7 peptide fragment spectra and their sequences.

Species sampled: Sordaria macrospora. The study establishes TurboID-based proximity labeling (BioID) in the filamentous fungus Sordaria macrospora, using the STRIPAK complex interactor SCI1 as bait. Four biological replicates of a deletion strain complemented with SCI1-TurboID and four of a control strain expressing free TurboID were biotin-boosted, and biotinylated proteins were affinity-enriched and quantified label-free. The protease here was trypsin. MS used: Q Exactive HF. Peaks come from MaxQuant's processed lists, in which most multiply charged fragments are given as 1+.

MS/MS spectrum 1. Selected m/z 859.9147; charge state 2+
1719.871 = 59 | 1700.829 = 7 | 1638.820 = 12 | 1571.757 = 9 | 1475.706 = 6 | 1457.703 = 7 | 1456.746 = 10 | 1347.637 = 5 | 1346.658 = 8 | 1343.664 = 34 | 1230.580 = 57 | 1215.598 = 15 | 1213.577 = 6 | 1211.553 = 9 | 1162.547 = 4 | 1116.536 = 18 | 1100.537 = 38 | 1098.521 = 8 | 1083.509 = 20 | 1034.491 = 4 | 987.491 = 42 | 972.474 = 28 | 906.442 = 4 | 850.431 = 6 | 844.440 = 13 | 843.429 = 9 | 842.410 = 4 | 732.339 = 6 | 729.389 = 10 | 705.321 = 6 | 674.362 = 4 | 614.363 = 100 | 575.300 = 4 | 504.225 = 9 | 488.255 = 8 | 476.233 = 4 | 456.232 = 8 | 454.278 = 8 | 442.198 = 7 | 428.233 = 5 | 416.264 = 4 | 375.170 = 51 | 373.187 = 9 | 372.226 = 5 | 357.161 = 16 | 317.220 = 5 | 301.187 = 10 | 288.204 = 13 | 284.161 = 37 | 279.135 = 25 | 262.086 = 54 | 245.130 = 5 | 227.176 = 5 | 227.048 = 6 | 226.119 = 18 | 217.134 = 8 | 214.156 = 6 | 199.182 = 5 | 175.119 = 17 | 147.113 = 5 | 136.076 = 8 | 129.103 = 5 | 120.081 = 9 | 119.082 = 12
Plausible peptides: {"FPQMVEPSEGYHGLK": "confident"}
Theoretical neutral mass: 1717.8134 Da
Error: +0.8 ppm
Source protein: O-acetylhomoserine aminocarboxypropyltransferase (SMACR_02379, A0A8S8ZSU4)
Matched peaks:
y1 147.113
y3 317.220
y4 454.278
y6 674.362
y9 987.491
y10 1116.536
y11 1215.598
y12 1346.658
y14 1571.757
b2 245.130
b3 373.187
b4 504.225
b6 732.339
y1-H2O 129.103
y10-H2O 1098.521
a2 217.134
a4 476.233
imm F 120.081
imm Y 136.076

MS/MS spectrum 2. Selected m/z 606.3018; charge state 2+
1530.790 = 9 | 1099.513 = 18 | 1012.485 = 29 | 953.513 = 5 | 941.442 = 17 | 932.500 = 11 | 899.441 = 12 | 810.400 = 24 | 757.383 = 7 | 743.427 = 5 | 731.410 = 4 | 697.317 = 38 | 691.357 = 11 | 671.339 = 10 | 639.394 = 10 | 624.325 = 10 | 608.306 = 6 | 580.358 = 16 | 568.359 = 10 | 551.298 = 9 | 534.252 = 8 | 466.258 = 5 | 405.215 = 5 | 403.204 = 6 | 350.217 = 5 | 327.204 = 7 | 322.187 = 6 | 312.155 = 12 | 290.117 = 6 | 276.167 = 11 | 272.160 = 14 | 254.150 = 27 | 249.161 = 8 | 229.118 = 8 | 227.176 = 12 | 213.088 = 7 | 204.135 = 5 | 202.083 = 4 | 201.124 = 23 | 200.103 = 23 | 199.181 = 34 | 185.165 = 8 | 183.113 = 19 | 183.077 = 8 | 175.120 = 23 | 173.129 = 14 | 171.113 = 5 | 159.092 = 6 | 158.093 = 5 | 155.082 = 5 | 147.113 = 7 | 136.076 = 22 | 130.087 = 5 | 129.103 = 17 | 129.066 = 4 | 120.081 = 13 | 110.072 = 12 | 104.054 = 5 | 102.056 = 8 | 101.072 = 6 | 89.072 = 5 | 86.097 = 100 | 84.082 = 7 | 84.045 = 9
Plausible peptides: {"AQLYQFAADGK": "confident"}
Theoretical neutral mass: 1210.5982 Da
Error: -7.6 ppm
Source protein: Gelsolin (SMACR_02222, A0A8S8ZRN0)
Matched peaks:
y1 147.113
y2 204.135
y6 608.306
b2 200.103
y1-H2O 129.103
y1-NH3 130.087
b2-NH3 183.077
internal QLY 405.215
imm Q-NH3 84.045
imm K-NH3 84.082
imm L/I 86.097
imm Q 101.072
imm F 120.081
imm Y 136.076

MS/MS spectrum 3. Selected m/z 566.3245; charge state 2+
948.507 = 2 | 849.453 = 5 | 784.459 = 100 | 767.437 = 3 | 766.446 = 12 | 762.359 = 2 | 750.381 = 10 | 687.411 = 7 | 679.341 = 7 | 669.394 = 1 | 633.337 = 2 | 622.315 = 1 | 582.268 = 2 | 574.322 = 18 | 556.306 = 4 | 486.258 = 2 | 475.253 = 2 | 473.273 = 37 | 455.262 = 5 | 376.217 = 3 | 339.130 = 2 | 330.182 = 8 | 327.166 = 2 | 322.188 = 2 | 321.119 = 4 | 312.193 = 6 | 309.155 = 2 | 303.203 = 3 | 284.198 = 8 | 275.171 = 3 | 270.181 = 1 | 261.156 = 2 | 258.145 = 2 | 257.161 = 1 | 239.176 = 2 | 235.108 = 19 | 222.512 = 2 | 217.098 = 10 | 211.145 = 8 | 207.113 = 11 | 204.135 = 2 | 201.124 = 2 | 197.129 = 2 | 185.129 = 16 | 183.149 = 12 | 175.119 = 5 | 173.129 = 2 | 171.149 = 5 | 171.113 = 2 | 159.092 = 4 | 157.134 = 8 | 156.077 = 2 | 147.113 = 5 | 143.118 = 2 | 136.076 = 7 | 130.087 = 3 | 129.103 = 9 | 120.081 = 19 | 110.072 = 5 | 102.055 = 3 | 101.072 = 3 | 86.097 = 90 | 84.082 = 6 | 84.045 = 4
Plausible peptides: {"FSIPLTPTQK": "confident"}
Theoretical neutral mass: 1130.6336 Da
Error: +0.8 ppm
Source protein: Uncharacterized protein (SMACR_01372, A0A8S8ZR25)
Matched peaks:
y1 147.113
y2 275.171
y3 376.217
y4 473.273
y5 574.322
y6 687.411
y7 784.459
b2 235.108
y1-H2O 129.103
y1-NH3 130.087
y2-H2O 257.161
y2-NH3 258.145
y4-H2O 455.262
y5-H2O 556.306
y6-H2O 669.394
y7-H2O 766.446
y7-NH3 767.437
b2-H2O 217.098
b3-H2O 330.182
a2 207.113
internal SI-CO 173.129
internal IP-CO 183.149
internal SI 201.124
internal IP 211.145
internal PTQ-H2O 309.155
internal PLT 312.193
internal PTQ 327.166
imm Q-NH3 84.045
imm K-NH3 84.082
imm L/I 86.097
imm Q 101.072
imm F 120.081

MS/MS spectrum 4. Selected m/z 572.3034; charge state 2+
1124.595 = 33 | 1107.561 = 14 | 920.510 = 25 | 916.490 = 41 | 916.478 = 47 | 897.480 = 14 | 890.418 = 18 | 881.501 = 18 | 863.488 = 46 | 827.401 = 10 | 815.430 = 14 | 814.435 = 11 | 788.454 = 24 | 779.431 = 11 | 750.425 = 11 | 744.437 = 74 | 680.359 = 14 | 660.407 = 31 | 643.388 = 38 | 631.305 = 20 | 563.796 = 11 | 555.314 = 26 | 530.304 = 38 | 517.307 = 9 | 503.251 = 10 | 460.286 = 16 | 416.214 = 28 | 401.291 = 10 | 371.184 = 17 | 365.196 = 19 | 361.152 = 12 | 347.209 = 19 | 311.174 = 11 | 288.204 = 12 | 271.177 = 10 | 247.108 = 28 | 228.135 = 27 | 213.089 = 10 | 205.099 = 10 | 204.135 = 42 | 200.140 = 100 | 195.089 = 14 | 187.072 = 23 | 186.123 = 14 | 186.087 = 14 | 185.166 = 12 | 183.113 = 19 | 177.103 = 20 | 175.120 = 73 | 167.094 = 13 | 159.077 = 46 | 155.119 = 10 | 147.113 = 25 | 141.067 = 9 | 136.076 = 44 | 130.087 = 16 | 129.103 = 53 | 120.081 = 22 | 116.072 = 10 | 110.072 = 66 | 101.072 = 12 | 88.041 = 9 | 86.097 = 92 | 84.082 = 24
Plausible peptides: {"NIHVYEAIGK": "fairly confident"}
Theoretical neutral mass: 1142.6084 Da
Error: -14.1 ppm
Source protein: Biotin carboxylase (SMACR_09567, A0A8S8ZG96)
Matched peaks:
y1 147.113
y2 204.135
y6 680.359
y7 779.431
y8 916.490
b2 228.135
b3 365.196
b7 827.401
y1-H2O 129.103
y1-NH3 130.087
y2-H2O 186.123
a2 200.140
precursor-NH3²⁺ 563.796
imm K-NH3 84.082
imm L/I 86.097
imm H 110.072
imm Y 136.076
Probable second peptide in the scan: NITALGASPDGK, 2+, precursor 572.30. Ions: y4 416.214, y7 631.305, y9 815.430, y10 916.478

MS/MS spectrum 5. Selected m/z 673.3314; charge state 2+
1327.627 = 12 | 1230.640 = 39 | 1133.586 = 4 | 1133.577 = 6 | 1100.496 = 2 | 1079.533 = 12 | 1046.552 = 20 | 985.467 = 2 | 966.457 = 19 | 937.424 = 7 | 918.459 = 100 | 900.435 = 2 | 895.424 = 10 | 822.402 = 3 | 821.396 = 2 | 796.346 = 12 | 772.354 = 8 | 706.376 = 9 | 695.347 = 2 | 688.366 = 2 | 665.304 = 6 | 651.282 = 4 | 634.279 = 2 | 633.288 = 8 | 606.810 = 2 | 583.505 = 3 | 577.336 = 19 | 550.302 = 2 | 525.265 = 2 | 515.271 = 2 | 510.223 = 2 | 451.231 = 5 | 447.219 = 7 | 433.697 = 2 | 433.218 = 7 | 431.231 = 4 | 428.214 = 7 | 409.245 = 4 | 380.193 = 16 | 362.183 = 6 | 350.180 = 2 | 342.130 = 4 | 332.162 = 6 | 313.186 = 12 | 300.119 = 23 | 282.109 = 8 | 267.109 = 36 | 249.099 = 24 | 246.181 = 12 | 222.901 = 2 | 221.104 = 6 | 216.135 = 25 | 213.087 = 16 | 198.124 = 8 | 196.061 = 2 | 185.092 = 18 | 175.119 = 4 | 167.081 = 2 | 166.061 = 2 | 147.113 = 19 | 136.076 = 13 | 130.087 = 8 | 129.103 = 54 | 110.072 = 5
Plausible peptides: {"DPSKPDEPAYVK": "fairly confident"}
Theoretical neutral mass: 1344.6561 Da
Error: -5.9 ppm
Source protein: BPL/LPL catalytic domain-containing protein (SMACR_00725, A0A8S9A2F1)
Matched peaks:
y1 147.113
y2 246.181
y3 409.245
y5 577.336
y6 706.376
y7 821.396
y8 918.459
y9 1046.552
y10 1133.586
y11 1230.640
b2 213.087
b3 300.119
b4 428.214
b5 525.265
b8²⁺ 433.697
b9 937.424
b10 1100.496
y1-H2O 129.103
y1-NH3 130.087
y6-H2O 688.366
y9-NH3²⁺ 515.271
y11-H2O²⁺ 606.810
b3-H2O 282.109
a2 185.092
internal SK-H2O 198.124
internal SK 216.135
internal PSK 313.186
internal PAY 332.162
internal PDE 342.130
internal PAYV 431.231
internal PDEPA 510.223
imm Y 136.076

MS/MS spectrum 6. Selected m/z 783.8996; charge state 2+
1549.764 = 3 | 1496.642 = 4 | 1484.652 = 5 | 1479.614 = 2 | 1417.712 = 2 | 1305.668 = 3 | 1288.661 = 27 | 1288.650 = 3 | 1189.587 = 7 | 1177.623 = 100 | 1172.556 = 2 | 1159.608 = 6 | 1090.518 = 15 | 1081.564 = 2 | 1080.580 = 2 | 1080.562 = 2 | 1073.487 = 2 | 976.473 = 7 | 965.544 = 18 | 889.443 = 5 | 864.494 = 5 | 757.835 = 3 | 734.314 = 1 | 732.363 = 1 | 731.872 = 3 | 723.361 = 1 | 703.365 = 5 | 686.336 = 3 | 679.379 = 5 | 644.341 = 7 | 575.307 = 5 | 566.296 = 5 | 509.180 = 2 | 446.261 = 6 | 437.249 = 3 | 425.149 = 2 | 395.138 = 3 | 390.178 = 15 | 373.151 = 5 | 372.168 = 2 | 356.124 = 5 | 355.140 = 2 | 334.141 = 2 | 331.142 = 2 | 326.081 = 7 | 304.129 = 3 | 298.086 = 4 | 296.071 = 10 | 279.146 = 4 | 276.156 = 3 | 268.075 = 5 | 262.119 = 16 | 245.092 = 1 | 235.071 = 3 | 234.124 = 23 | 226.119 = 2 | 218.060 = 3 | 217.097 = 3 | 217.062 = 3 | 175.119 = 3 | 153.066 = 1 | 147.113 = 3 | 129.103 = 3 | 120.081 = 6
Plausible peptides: {"NFQPDTGKIEVYR": "confident"}
Theoretical neutral mass: 1565.7838 Da
Error: +0.5 ppm
Source protein: Pyruvate carboxylase (SMACR_05967, A0A8S8ZUM7)
Matched peaks:
y1 175.119
y3 437.249
y4 566.296
y5 679.379
y7 864.494
y8 965.544
y9 1080.562
y10 1177.623
y11 1305.668
b2 262.119
b3 390.178
y10-H2O 1159.608
y11-NH3 1288.650
y11-H2O²⁺ 644.341
b2-NH3 245.092
b3-H2O 372.168
b3-NH3 373.151
a2 234.124
internal QP 226.119
imm F 120.081
y9 iso1 1081.564

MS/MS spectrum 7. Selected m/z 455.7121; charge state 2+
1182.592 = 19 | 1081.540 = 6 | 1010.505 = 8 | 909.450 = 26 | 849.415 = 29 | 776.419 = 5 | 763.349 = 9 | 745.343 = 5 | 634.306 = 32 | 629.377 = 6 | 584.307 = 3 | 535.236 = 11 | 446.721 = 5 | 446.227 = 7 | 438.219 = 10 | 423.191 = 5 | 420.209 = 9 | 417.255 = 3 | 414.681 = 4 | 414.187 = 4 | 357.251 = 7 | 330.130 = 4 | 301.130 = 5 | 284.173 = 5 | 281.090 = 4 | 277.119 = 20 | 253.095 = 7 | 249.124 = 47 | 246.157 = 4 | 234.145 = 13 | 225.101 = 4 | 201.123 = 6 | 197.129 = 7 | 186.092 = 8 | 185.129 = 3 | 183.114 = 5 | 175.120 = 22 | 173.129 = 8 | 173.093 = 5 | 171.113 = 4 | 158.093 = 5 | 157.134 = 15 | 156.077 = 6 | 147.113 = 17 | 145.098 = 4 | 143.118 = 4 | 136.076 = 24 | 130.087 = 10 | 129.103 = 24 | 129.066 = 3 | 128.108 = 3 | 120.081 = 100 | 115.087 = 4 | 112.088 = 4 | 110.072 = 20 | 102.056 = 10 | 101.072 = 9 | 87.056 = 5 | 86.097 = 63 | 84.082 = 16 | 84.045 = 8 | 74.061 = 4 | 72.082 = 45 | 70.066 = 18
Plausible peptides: {"FEVDDASK": "confident"}
Theoretical neutral mass: 909.4080 Da
Error: +1.8 ppm
Source protein: Methyltransferase (SMACR_09545, A0A8S8ZWZ3)
Matched peaks:
y1 147.113
y2 234.145
y4 420.209
y5 535.236
y6 634.306
y7 763.349
b2 277.119
y1-H2O 129.103
y1-NH3 130.087
y7-H2O 745.343
a2 249.124
internal VDD 330.130
imm V 72.082
imm E-H2O 84.045
imm K-NH3 84.082
imm E 102.056
imm F 120.081